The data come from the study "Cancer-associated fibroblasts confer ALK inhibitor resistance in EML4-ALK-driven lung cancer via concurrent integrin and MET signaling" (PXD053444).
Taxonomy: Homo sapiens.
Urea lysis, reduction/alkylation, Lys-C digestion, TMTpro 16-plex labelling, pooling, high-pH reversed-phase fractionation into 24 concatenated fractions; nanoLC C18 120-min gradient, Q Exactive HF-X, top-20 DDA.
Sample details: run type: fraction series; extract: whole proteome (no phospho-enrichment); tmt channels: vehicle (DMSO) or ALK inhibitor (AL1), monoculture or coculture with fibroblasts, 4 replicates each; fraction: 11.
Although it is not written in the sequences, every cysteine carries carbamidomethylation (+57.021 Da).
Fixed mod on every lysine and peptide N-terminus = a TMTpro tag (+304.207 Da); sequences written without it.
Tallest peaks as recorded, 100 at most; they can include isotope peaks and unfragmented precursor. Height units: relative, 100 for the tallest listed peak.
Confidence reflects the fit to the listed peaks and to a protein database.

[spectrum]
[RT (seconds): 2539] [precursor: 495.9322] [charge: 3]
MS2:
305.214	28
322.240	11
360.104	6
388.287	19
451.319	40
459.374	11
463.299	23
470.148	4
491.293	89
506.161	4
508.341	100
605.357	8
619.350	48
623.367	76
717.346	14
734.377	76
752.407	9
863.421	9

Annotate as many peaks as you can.
508.341 is y2, 491.293 is b1, 734.377 is b3, 623.367 is y3, 619.350 is b2, 451.319 is y1, 305.214 is intact tag, 463.299 is a1, 717.346 is b3-NH3, 863.421 is b4, 752.407 is y4, 605.357 is y3-H2O, 360.104 is int. DED

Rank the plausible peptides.
WQDEDGK [0.99]